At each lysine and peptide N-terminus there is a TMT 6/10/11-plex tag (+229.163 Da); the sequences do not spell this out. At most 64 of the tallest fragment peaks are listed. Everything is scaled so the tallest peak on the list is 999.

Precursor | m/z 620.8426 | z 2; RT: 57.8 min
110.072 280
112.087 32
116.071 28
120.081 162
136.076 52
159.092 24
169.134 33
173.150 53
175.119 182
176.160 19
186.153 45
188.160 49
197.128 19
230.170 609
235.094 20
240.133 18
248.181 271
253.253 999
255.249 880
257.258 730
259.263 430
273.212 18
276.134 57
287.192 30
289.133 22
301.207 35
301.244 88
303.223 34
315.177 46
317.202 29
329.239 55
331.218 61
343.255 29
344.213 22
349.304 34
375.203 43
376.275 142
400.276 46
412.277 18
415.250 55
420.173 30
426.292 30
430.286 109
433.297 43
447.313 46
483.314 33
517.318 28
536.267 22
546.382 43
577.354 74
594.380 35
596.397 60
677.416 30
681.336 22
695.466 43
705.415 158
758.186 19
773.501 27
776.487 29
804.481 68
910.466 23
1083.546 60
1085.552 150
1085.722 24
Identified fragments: y1 (175.119), y4 (536.267), y7 (910.466), b1 (331.218), b2 (430.286), b3 (577.354), b4 (705.415), b5 (804.481), y2-17 (289.133), y3-17 (420.173), b2-18 (412.277), a1 (303.223), a4 (677.416), a5 (776.487), Imm-R-17 (112.087), Imm-F (120.081), cleaved tag (230.170)
Shortlist:
#1 TVFQVMMR	probable, 90%
Molecular formula: C52[13C]4H94N13[15N]O13S2
Calculated monoisotopic mass: 1239.6671 Da
Precursor mass error: +2.9 ppm
Share of listed intensity explained: 24%
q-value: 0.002
Neutral mass: 1239.671 Da
Order not fixed by the main ion series: none

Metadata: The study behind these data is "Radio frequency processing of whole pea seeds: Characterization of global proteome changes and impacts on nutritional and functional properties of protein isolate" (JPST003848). This sample is of Lathyrus oleraceus subsp. oleraceus origin. Recorded for this sample: material: seed protein isolate. Digestion protease: trypsin. Data were collected on Q Exactive.